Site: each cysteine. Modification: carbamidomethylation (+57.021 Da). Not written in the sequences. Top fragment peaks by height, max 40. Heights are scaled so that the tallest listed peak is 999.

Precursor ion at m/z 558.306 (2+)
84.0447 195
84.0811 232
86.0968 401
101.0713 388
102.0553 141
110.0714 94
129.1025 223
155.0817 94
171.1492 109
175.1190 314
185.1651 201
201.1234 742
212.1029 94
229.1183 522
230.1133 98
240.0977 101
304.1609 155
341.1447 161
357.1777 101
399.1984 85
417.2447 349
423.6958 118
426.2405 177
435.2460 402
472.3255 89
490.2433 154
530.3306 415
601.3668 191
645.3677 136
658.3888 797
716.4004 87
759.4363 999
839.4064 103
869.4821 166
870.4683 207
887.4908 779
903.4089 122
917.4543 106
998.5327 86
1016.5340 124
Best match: VEQTGALLER (confidence 0.99)
Theoretical neutral mass: 1114.5982 Da | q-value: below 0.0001 | Protein match: CNH domain-containing protein (SMACR_04462, A0A8S9A021) | Location: 1144-1153 | Species: Sordaria macrospora | Observed mass: 1114.597 Da
Assignments: y7 759.4363, y6 658.3888, y8 887.4908, a2 201.1234, b2 229.1183, y4 530.3306, y8-H2O²⁺ 435.2460, immonium L/I 86.0968, immonium Q 101.0713, y3 417.2447, y1 175.1190, y8-NH3 870.4683, immonium E-H2O 84.0447, y5 601.3668, y8-H2O 869.4821, y2 304.1609, immonium E 102.0553, y9 1016.5340, b3 357.1777, int(QT) 230.1133, int(QT-H2O) 212.1029, y9-H2O 998.5327

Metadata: Origin (species): Sordaria macrospora. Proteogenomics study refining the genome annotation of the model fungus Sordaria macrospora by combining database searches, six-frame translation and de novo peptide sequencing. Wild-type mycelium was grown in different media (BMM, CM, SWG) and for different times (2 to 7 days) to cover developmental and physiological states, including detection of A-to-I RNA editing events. Proteins were digested with trypsin.